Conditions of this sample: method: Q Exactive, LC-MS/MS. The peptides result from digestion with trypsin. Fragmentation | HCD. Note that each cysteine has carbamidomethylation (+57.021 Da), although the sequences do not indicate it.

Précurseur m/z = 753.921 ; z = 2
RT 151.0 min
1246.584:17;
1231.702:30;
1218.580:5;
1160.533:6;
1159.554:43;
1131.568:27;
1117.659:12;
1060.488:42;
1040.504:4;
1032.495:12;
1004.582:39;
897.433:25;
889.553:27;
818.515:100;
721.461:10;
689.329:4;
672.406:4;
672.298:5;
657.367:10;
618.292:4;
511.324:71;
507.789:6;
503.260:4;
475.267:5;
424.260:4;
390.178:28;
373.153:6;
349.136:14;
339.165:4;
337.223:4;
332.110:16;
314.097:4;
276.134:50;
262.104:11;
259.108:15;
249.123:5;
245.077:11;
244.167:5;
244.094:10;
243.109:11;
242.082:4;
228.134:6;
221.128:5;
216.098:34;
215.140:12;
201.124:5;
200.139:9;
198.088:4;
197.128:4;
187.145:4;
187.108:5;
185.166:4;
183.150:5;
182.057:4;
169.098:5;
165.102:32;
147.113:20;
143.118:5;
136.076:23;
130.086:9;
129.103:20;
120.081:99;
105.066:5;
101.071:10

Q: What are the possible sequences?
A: FQNLDAPPLPGPIK
Confidence in the match: confident, 99%

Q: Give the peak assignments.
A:
818.515: y8
120.081: imm. F
511.324: y5
276.134: b2
1004.582: y10
1231.702: y12
390.178: b3
889.553: y9
147.113: y1
129.103: y1-H2O
259.108: b2-NH3
1117.659: y11
243.109: internal QN
101.071: imm. Q
721.461: y7
130.086: y1-NH3
200.139: internal NL-CO
373.153: b3-NH3
228.134: internal NL
475.267: a4
169.098: internal AP
672.298: b6-NH3
503.260: b4
689.329: b6
618.292: b5

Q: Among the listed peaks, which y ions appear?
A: y1, y5, y7, y8, y9, y10, y11 and y12.

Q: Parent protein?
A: FYN-binding protein 2 (FYB2, Q5VWT5), residues 16 to 29.

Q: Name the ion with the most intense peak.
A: For m/z 818.515, the assignment is y8: the last 8 residues (PPLPGPIK), charge 1+.

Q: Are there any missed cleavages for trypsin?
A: It has none.